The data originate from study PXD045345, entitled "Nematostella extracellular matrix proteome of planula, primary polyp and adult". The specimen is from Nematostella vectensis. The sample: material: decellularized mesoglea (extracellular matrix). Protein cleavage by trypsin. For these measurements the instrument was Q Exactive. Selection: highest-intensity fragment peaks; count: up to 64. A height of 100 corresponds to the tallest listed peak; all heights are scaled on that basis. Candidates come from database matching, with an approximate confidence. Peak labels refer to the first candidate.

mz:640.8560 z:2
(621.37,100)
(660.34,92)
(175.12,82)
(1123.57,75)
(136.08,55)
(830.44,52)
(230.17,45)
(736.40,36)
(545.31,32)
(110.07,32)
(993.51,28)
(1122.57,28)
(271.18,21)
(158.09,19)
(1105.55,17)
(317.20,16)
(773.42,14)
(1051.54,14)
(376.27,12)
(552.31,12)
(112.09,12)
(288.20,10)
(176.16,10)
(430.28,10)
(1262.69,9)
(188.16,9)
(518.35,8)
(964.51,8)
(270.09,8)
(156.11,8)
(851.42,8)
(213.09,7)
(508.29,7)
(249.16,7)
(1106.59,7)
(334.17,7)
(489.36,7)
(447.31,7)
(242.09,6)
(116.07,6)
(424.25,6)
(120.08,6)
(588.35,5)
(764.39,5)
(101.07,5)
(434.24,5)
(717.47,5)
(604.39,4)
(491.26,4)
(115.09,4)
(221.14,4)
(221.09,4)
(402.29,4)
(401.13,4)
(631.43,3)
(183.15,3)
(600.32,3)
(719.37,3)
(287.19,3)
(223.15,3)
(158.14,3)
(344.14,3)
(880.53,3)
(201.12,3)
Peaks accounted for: y1 +R at 175.12, y2 +L at 288.20, y4 +GY at 508.29, y5 +I at 621.37, y6 +D at 736.40, y7 +D at 851.42, y8 +L at 964.51, b1 +[+229.1629]-S at 317.20, b2 +L at 430.28, b3 +D at 545.31, b4 +D at 660.34, b5 +I at 773.42, b6 +G at 830.44, b7 +Y at 993.51, b8 +L at 1106.59, y1-17 at 158.09, y2-17 at 271.18, y3-17 at 434.24, y4-17 at 491.26, y6-17 at 719.37, a2 at 402.29, internal GY at 221.09, internal IGY at 334.17, internal LDD at 344.14, immonium R-17 at 112.09, immonium Y at 136.08, intact tag at 230.17
Possible identities: {"[+229.1629]-SLDDIGYLR": "high"}
Share of listed intensity explained: 66% | Cleavages seen: 8 of 8